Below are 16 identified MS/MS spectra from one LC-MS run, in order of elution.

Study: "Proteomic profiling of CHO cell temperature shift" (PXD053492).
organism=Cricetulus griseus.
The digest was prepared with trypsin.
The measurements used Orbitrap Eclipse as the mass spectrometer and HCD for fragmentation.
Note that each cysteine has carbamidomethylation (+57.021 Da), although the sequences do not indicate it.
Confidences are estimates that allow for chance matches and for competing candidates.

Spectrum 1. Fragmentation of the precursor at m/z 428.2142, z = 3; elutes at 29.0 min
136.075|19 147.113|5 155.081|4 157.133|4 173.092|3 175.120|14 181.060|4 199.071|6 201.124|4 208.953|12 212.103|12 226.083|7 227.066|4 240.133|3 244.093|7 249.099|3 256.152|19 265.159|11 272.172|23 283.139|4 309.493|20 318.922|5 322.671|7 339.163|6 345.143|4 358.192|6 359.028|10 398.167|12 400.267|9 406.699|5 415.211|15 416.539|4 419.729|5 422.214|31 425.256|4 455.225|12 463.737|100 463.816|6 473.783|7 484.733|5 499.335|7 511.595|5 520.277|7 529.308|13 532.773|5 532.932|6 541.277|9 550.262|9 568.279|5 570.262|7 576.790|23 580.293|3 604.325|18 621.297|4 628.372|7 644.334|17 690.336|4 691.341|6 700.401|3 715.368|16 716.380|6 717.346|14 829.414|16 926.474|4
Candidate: QDLPNADEKPR
Confidence: 0.99
Labelled peaks: 175.12 -> y1, 212.10 -> internal-PN, 226.08 -> b2-H2O, 227.07 -> b2-NH3, 244.09 -> b2, 256.15 -> y4-H2O 2+, 265.16 -> y4 2+, 272.17 -> y2, 283.14 -> internal-PNA, 309.49 -> y8 3+, 322.67 -> y5 2+, 339.16 -> b3-H2O, 358.19 -> y6 2+, 398.17 -> internal-PNAD, 400.27 -> y3, 406.70 -> y7-NH3 2+, 415.21 -> y7 2+, 422.21 -> p-H2O 3+, 455.23 -> y8-NH3 2+, 463.74 -> y8 2+, 520.28 -> y9 2+, 529.31 -> y4, 550.26 -> b5-H2O, 568.28 -> b5, 621.30 -> b6-H2O, 644.33 -> y5, 715.37 -> y6, 829.41 -> y7, 926.47 -> y8

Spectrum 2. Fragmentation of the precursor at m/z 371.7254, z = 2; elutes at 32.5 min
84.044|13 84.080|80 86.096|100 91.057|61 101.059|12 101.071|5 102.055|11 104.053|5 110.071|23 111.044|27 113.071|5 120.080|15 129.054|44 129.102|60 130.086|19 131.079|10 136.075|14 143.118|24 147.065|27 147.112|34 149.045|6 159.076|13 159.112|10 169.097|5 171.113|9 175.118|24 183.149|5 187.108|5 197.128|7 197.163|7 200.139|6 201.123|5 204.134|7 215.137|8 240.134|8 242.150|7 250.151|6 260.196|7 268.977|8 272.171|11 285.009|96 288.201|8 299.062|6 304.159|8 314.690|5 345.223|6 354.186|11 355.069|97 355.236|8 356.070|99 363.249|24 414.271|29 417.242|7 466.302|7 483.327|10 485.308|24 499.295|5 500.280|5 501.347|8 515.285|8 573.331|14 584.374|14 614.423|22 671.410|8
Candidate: ASVAPLGK
Confidence: 0.99
Labelled peaks: 84.08 -> Imm-K-NH3, 86.10 -> Imm-L/I, 129.10 -> y1-H2O, 130.09 -> y1-NH3, 131.08 -> a2, 147.11 -> y1, 159.08 -> b2, 187.11 -> y2-NH3, 204.13 -> y2, 240.13 -> b3-H2O, 414.27 -> y4, 485.31 -> y5, 584.37 -> y6, 671.41 -> y7

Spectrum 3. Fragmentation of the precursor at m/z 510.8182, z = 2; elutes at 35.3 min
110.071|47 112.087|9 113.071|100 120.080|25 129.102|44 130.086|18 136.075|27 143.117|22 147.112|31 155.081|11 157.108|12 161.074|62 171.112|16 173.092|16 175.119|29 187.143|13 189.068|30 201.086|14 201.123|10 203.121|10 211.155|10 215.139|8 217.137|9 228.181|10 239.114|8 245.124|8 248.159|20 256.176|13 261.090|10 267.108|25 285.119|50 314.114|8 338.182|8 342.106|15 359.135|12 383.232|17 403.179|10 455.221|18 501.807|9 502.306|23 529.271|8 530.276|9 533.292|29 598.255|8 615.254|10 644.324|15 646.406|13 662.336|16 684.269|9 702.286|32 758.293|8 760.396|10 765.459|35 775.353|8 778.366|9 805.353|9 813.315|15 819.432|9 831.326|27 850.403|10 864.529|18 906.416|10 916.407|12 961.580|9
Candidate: RVPPPVLSR
Confidence: 0.90
Labelled peaks: 112.09 -> Imm-R-NH3, 157.11 -> y1-H2O, 175.12 -> y1, 228.18 -> a2, 245.12 -> y2-NH3, 256.18 -> b2, 383.23 -> y7 2+, 501.81 -> p-H2O 2+, 502.31 -> p-NH3 2+, 646.41 -> b6, 765.46 -> y7, 864.53 -> y8

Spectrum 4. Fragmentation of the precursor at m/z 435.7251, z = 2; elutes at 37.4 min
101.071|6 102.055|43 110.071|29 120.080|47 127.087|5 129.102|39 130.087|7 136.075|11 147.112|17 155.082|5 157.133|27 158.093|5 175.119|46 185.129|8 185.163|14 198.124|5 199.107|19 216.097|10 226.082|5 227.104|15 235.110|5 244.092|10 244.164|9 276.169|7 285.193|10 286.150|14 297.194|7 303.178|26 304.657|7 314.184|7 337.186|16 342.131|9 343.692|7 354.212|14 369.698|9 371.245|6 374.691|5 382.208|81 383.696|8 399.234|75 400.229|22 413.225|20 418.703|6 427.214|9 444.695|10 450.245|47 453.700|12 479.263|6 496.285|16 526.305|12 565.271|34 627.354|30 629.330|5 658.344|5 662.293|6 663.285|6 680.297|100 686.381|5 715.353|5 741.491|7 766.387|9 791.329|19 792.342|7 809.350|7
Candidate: TNELTHR
Confidence: 0.90
Labelled peaks: 102.06 -> Imm-E, 110.07 -> Imm-H, 158.09 -> y1-NH3, 175.12 -> y1, 216.10 -> b2, 413.23 -> y3, 427.21 -> p-NH3 2+, 526.31 -> y4
Probable co-eluting peptide: KGVNPEDDFQR [z=3] - 285.19 -> b3, 303.18 -> y2, 399.23 -> b4, 450.25 -> y3, 496.29 -> b5, 565.27 -> y4, 680.30 -> y5

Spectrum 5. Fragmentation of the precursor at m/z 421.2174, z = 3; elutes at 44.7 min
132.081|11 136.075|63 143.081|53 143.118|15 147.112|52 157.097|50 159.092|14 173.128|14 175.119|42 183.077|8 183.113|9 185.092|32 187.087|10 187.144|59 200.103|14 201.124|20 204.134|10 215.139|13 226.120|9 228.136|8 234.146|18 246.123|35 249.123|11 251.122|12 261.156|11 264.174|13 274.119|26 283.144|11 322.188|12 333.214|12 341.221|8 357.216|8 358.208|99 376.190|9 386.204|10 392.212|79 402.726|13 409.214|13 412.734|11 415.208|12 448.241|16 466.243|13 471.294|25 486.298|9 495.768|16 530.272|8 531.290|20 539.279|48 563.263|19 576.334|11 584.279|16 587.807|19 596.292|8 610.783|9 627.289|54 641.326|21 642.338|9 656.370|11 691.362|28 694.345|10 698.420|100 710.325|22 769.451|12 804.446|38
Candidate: SPSWIDKDVSK
Confidence: 0.99
Labelled peaks: 147.11 -> y1, 157.10 -> a2, 159.09 -> Imm-W, 185.09 -> b2, 234.15 -> y2, 333.21 -> y3, 402.73 -> y7 2+, 415.21 -> p-H2O 3+, 448.24 -> y4, 495.77 -> y8 2+, 530.27 -> y9-H2O 2+, 539.28 -> y9 2+, 576.33 -> y5, 587.81 -> y10 2+, 691.36 -> y6, 804.45 -> y7

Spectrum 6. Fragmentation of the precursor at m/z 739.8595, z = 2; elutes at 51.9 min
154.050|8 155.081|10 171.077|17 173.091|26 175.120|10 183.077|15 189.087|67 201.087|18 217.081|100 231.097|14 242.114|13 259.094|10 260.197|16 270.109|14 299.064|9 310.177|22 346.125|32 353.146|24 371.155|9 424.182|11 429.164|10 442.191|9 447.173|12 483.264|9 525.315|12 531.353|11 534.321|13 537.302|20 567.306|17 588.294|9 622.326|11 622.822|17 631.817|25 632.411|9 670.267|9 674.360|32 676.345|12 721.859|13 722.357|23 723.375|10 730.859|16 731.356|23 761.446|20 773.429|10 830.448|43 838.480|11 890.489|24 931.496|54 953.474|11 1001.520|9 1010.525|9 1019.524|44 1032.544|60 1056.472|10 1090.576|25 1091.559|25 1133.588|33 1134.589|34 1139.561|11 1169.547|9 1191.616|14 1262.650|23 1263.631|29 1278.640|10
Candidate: EASTAEEETGTIIK
Confidence: 0.99
Labelled peaks: 173.09 -> a2, 183.08 -> b2-H2O, 201.09 -> b2, 260.20 -> y2, 270.11 -> b3-H2O, 371.16 -> b4-H2O, 442.19 -> b5-H2O, 531.35 -> y5, 632.41 -> y6, 730.86 -> p-H2O 2+, 731.36 -> p-NH3 2+, 761.45 -> y7, 890.49 -> y8, 1001.52 -> y9-H2O, 1019.52 -> y9, 1090.58 -> y10, 1191.62 -> y11, 1278.64 -> y12

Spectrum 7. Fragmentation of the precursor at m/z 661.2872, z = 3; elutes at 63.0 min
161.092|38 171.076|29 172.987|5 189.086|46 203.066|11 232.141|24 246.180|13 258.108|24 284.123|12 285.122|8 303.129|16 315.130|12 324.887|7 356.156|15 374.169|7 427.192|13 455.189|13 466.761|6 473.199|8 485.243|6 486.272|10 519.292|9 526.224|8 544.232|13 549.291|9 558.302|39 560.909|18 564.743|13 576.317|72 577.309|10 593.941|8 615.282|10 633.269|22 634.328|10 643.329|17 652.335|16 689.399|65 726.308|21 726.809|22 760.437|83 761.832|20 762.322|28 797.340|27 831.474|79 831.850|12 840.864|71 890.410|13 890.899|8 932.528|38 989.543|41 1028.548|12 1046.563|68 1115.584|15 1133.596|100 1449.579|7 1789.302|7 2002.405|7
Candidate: DSVSAAWHTYDMDRDGR
Confidence: 0.99
Labelled peaks: 203.07 -> b2, 232.14 -> y2, 284.12 -> b3-H2O, 560.91 -> y14 3+, 564.74 -> y9 2+, 633.27 -> y10 2+, 726.31 -> y11 2+, 726.81 -> y11 2+ isotope, 761.83 -> y12 2+, 797.34 -> y13 2+, 831.85 -> y14-H2O 2+, 840.86 -> y14 2+, 890.41 -> y15 2+

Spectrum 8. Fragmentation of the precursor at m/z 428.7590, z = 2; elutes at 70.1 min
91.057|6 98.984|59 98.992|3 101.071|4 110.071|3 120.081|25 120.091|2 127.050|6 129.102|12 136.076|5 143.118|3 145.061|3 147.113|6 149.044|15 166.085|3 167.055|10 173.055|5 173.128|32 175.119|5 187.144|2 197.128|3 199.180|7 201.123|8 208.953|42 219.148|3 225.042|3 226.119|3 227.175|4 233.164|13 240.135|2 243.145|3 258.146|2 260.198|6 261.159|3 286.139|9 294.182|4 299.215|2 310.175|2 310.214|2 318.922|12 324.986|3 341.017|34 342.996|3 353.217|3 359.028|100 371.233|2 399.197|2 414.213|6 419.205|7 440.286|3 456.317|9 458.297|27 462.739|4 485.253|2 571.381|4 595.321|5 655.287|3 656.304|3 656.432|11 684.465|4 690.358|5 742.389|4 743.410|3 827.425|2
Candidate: GDLIPTIK
Confidence: 0.90
Labelled peaks: 129.10 -> y1-H2O, 145.06 -> a2, 147.11 -> y1, 173.06 -> b2, 258.15 -> a3, 260.20 -> y2, 286.14 -> b3, 440.29 -> y4-H2O, 458.30 -> y4, 571.38 -> y5, 684.47 -> y6

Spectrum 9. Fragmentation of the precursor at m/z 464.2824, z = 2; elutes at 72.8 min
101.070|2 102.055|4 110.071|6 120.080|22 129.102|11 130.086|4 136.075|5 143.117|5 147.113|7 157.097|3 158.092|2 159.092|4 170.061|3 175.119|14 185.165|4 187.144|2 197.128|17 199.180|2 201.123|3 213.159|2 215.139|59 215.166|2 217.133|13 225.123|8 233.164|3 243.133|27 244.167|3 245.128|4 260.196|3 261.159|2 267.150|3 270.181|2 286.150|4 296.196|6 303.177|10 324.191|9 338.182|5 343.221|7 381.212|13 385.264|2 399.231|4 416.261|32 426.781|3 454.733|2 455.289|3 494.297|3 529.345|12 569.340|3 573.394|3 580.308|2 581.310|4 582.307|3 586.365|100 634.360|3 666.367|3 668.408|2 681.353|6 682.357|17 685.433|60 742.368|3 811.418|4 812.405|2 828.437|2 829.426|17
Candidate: ELVGLLQR
Confidence: 0.99
Labelled peaks: 101.07 -> Imm-Q, 102.06 -> a1, 129.10 -> internal-VG-CO, 157.10 -> internal-VG, 158.09 -> y1-NH3, 175.12 -> y1, 185.17 -> internal-LV-CO, 213.16 -> internal-LV, 215.14 -> a2, 225.12 -> b2-H2O, 243.13 -> b2, 270.18 -> internal-LVG, 286.15 -> y2-NH3, 303.18 -> y2, 324.19 -> b3-H2O, 343.22 -> y6 2+, 381.21 -> b4-H2O, 416.26 -> y3, 494.30 -> b5-H2O, 529.35 -> y4, 569.34 -> y5-NH3, 586.37 -> y5, 668.41 -> y6-NH3, 685.43 -> y6

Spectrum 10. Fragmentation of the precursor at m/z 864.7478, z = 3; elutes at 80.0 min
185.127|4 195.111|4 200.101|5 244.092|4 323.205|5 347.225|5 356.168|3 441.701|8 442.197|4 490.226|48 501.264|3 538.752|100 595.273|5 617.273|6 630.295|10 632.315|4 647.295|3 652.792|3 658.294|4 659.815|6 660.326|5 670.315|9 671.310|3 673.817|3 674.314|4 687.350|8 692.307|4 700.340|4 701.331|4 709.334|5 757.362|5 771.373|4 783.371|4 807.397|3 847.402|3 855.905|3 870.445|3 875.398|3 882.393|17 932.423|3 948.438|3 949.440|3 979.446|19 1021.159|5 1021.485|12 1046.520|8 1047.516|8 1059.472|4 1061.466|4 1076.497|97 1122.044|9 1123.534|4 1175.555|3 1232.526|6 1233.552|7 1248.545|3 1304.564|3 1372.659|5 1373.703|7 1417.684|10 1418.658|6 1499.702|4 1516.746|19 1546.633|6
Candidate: SSSTGNLLDKDDLAVPPPDYGTSSR
Confidence: 0.90
Labelled peaks: 185.13 -> internal-LA, 195.11 -> internal-PP, 244.09 -> b3-H2O, 441.70 -> y8 2+, 490.23 -> y9 2+, 538.75 -> y10 2+, 617.27 -> b12 2+, 647.30 -> b7, 670.32 -> y6, 673.82 -> b13 2+, 674.31 -> b13 2+ isotope, 700.34 -> b14-H2O 2+, 709.33 -> b14 2+, 807.40 -> b16 2+, 847.40 -> b17-NH3 2+, 875.40 -> b9, 882.39 -> y8, 979.45 -> y9, 1059.47 -> y10-NH3, 1076.50 -> y10, 1175.56 -> y11, 1233.55 -> b12, 1417.68 -> b14, 1499.70 -> b15-NH3, 1516.75 -> b15

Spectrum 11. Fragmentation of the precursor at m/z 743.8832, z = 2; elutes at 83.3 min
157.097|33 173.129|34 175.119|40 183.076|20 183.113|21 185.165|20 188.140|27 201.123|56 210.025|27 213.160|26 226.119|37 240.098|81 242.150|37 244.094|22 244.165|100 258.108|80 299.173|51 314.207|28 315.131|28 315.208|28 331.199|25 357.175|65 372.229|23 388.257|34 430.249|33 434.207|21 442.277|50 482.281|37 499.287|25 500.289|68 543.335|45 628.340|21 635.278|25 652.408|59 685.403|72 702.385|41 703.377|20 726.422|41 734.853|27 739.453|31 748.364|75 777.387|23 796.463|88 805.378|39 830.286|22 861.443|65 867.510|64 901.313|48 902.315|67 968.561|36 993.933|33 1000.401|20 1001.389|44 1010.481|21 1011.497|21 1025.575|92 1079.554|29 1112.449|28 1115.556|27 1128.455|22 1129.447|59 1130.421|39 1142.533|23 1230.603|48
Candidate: AGADFGTAGSPLPLGR
Confidence: 0.99
Labelled peaks: 175.12 -> y1, 315.13 -> b4, 442.28 -> y4, 652.41 -> y6, 739.45 -> y7, 796.46 -> y8, 867.51 -> y9, 968.56 -> y10, 1025.58 -> y11, 1142.53 -> b13

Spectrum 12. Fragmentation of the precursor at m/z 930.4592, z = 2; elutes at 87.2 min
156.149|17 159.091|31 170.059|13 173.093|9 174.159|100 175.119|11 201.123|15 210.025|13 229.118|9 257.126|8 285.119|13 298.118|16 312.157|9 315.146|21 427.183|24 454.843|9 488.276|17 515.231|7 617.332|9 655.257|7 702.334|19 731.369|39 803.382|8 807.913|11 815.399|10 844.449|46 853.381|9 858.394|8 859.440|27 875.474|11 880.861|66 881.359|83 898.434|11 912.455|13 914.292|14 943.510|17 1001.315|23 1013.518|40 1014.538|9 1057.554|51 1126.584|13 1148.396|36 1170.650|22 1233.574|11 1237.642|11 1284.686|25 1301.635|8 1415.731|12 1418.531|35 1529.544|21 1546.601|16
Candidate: EVTDMNLNVINEGGINK
Confidence: 0.99
Labelled peaks: 201.12 -> a2, 229.12 -> b2, 312.16 -> b3-H2O, 427.18 -> b4-H2O, 488.28 -> y5, 617.33 -> y6, 731.37 -> y7, 844.45 -> y8, 943.51 -> y9, 1057.55 -> y10, 1170.65 -> y11, 1284.69 -> y12, 1415.73 -> y13

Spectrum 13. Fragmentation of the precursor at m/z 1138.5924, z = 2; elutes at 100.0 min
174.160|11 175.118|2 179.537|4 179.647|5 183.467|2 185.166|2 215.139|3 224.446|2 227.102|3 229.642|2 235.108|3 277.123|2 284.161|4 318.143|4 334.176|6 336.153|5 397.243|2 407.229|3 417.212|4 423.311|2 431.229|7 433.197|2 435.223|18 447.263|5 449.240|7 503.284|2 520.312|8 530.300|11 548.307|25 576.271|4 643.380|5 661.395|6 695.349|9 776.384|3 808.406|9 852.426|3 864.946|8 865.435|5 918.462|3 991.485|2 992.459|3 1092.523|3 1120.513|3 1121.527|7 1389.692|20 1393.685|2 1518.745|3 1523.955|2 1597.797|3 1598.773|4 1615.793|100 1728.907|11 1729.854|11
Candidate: ITSFVIPEPSLTSQTVQEGSR
Confidence: 0.99
Labelled peaks: 175.12 -> y1, 215.14 -> b2, 227.10 -> internal-PE, 235.11 -> internal-SF, 284.16 -> b3-H2O, 318.14 -> internal-TSF-H2O, 334.18 -> internal-SFV, 336.15 -> internal-TSF, 431.23 -> b4-H2O, 435.22 -> internal-TSFV, 447.26 -> internal-SFVI, 449.24 -> b4, 520.31 -> a5, 530.30 -> b5-H2O, 548.31 -> b5, 576.27 -> y5, 643.38 -> b6-H2O, 661.40 -> b6, 695.35 -> y13 2+, 776.38 -> y7, 808.41 -> y15 2+, 864.95 -> y16 2+, 991.49 -> y9, 1092.52 -> y10, 1389.69 -> y13, 1518.75 -> y14, 1597.80 -> y15-H2O, 1598.77 -> y15-NH3, 1615.79 -> y15, 1728.91 -> y16

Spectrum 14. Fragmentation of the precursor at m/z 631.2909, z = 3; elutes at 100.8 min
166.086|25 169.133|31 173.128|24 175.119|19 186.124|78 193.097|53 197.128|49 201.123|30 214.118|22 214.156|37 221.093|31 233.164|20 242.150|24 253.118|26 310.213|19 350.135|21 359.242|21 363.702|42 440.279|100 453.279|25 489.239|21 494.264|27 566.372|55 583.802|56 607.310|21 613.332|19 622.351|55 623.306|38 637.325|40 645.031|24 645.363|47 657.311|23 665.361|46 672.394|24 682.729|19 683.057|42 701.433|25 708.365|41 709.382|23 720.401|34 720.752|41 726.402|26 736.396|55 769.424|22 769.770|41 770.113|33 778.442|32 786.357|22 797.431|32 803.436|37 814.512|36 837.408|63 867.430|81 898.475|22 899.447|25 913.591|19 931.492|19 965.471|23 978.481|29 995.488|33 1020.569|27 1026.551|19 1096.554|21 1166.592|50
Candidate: GYSYDLEVQEAYDLAR
Confidence: 0.90
Labelled peaks: 175.12 -> y1, 193.10 -> a2, 221.09 -> b2, 359.24 -> y3, 637.33 -> y5, 708.37 -> y6, 837.41 -> y7, 965.47 -> y8
Probable co-eluting peptide: AGKPVICATQMLESM(ox)IK [z=3] - 453.28 -> b5, 494.26 -> y4, 623.31 -> y5, 797.43 -> b8, 867.43 -> y7, 898.48 -> b9, 995.49 -> y8

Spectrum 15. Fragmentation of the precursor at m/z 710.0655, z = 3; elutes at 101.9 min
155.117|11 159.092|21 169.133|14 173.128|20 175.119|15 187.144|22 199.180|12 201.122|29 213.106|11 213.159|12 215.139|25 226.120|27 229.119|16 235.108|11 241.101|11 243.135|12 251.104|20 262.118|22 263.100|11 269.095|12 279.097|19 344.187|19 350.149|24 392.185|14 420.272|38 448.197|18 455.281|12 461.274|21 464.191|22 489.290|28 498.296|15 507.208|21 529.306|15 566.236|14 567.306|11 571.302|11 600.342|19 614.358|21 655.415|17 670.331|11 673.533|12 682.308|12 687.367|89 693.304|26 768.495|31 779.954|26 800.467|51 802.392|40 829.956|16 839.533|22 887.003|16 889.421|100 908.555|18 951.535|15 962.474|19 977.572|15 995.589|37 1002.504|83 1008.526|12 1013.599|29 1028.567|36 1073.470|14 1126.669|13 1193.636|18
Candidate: KIQIATLASSILSDPESNIK
Confidence: 0.90
Labelled peaks: 173.13 -> internal-SI-CO, 187.14 -> internal-TL-CO, 201.12 -> internal-SI, 215.14 -> internal-TL, 344.19 -> y6 2+, 420.27 -> b8 2+, 455.28 -> b9-NH3 2+, 461.27 -> y4, 498.30 -> b10-H2O 2+, 655.42 -> b6, 670.33 -> y6-NH3, 687.37 -> y6, 768.50 -> b7, 802.39 -> y7, 839.53 -> b8, 889.42 -> y8, 908.56 -> b9-H2O, 995.59 -> b10-H2O, 1002.50 -> y9, 1013.60 -> b10, 1126.67 -> b11

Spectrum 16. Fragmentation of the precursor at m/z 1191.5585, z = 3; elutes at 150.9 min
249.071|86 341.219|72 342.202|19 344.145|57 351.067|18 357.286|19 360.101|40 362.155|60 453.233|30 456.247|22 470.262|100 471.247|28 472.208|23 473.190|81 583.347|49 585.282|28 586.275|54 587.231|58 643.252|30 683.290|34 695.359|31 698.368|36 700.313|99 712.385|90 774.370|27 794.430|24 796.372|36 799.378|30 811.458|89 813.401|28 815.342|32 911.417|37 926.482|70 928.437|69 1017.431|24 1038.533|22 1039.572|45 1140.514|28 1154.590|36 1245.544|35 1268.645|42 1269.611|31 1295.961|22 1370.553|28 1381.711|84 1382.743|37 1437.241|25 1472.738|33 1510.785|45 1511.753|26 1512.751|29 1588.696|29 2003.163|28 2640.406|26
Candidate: NLLELEVDLDNLELDDIDTTDINLDEDILDD
Confidence: 0.90
Labelled peaks: 249.07 -> y2, 341.22 -> b3, 342.20 -> internal-LEV, 344.15 -> y3-H2O, 362.16 -> y3, 453.23 -> b4-NH3, 456.25 -> internal-LDNL, 470.26 -> b4, 471.25 -> internal-ELEV, 472.21 -> internal-DNLE, 473.19 -> internal-ELDD, 583.35 -> b5, 695.36 -> b6-NH3, 712.39 -> b6, 794.43 -> b7-NH3, 811.46 -> b7, 926.48 -> b8, 1039.57 -> b9, 1154.59 -> b10, 1268.65 -> b11, 1381.71 -> b12, 1510.79 -> b13, 1588.70 -> y14-H2O